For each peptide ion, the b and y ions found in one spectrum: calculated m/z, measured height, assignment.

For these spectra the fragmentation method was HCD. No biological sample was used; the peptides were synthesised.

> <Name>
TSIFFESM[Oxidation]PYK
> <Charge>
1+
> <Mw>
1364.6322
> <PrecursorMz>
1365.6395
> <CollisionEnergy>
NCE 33
M/Z	Intensity	Ion
147.113	654	y1
302.171	2045	b3
310.176	1094	y2
407.229	10000	y3
449.239	1991	b4
554.264	2360	y4
596.308	828	b5
641.296	3489	y5
725.350	989	b6
770.339	839	y6
812.383	869	b7
917.407	815	y7

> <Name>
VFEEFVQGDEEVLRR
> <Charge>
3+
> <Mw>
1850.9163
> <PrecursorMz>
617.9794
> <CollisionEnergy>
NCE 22
M/Z	Intensity	Ion
175.119	53	y1
247.144	3264	b2
336.711	12	y5^2
376.187	624	b3
401.233	118	y6^2
458.746	28	y7^2
487.257	460	y8^2
505.229	397	b4
543.373	11	y4
551.286	892	y9^2
600.820	1423	y10^2
652.298	216	b5
672.415	13	y5
674.354	1946	y11^2
738.876	2747	y12^2
751.366	103	b6
801.458	51	y6
803.397	10000	y13^2
876.931	2035	y14^2
879.425	43	b7

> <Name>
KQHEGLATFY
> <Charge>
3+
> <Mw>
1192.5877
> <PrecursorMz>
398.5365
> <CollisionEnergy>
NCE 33
M/Z	Intensity	Ion
182.081	10000	y1
257.161	297	b2
262.135	150	b4^2
290.646	737	b5^2
329.150	338	y2
347.188	1890	b6^2
382.706	1959	b7^2
394.220	840	b3
433.230	602	b8^2
523.262	583	b4
580.284	1466	b5
693.368	1722	b6
764.405	1611	b7
865.453	1078	b8

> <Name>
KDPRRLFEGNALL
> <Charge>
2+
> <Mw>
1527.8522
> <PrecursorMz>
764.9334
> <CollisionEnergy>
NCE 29
M/Z	Intensity	Ion
132.102	7	y1
244.129	29	b2
245.186	25	y2
521.793	122	b8^2
607.325	25	b10^2
616.330	7	y6
643.372	10000	y11^2
653.384	15	b5
699.386	94	b12^2
700.886	54	y12^2
1032.584	16	y9
1285.738	10	y11

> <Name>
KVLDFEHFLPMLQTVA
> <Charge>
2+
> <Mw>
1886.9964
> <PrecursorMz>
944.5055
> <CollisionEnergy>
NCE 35
M/Z	Intensity	Ion
189.123	1216	y2
228.171	742	b2
290.171	527	y3
341.255	606	b3
418.230	444	y4
456.282	1216	b4
508.764	2607	b8^2
565.306	3782	b9^2
603.350	673	b5
613.832	3884	b10^2
679.352	3491	b11^2
732.393	1367	b6
735.894	1797	b12^2
759.407	796	y7
799.924	1167	b13^2
850.447	505	b14^2
869.452	2786	b7
1016.520	4443	b8
1129.604	10000	b9
1226.657	479	b10
1357.697	1361	b11
1470.781	762	b12

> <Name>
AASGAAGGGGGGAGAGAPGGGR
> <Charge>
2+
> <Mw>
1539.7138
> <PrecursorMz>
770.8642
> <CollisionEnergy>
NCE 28
M/Z	Intensity	Ion
143.081	459	b2
175.119	186	y1
232.140	269	y2
289.162	420	y3
346.183	401	y4
358.172	357	b5
429.209	511	b6
443.236	10000	y5
486.231	662	b7
514.273	913	y6
543.252	456	b8
571.295	2477	y7
600.274	500	b9
642.332	848	y8
699.353	3088	y9
699.827	2180	y20^2
714.317	426	b11
827.412	953	y11
842.375	952	b13
884.433	1353	y12
899.397	390	b14
941.455	1473	y13
970.434	730	b15
998.476	1868	y14
1027.455	457	b16
1055.498	2156	y15
1098.492	2588	b17
1112.519	2386	y16

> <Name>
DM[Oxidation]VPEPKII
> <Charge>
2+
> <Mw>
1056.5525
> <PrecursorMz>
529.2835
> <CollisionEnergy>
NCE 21
M/Z	Intensity	Ion
132.102	767	y1
245.186	349	y2
263.070	5708	b2
348.718	173	y6^2
362.138	6152	b3
398.252	168	y7^2
407.194	312	b7^2
463.736	987	b8^2
470.334	1715	y4
471.770	80	y8^2
588.233	591	b5
599.376	103	y5
696.429	10000	y6
795.497	1526	y7
813.381	581	b7
926.465	980	b8

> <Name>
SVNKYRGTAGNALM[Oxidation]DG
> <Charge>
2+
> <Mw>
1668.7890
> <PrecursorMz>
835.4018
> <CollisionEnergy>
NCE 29
M/Z	Intensity	Ion
187.108	2383	b2
301.151	1213	b3
338.102	10000	y3
451.186	5635	y4
574.794	944	b11^2
592.309	955	b5
610.313	5991	b12^2
636.266	2627	y6
666.855	4346	b13^2
693.287	9409	y7
740.372	2578	b14^2
748.410	1624	b6
764.324	1447	y8
797.886	6938	b15^2
977.516	2450	b9
1148.581	2896	b11
1219.618	4539	b12
1241.558	1975	y12
1332.702	7832	b13

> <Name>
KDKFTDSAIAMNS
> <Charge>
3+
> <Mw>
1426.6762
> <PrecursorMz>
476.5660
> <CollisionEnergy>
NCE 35
M/Z	Intensity	Ion
106.050	10000	y1
220.093	3557	y2
244.129	1445	b2
368.187	817	b6^2
372.224	957	b3
411.703	489	b7^2
447.222	4082	b8^2
503.764	2162	b9^2
519.293	937	b4
539.282	1332	b10^2
620.340	709	b5
735.367	1324	b6
822.399	574	b7
893.436	5390	b8
1006.520	1054	b9
1077.557	1798	b10

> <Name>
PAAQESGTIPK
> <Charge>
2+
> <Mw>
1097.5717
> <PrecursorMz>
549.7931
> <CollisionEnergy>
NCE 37
M/Z	Intensity	Ion
147.113	6353	y1
169.097	7905	b2
240.134	3748	b3
244.166	10000	y2
368.193	1082	b4
497.235	1249	b5
602.351	878	y6
742.337	943	b8
930.489	1766	y9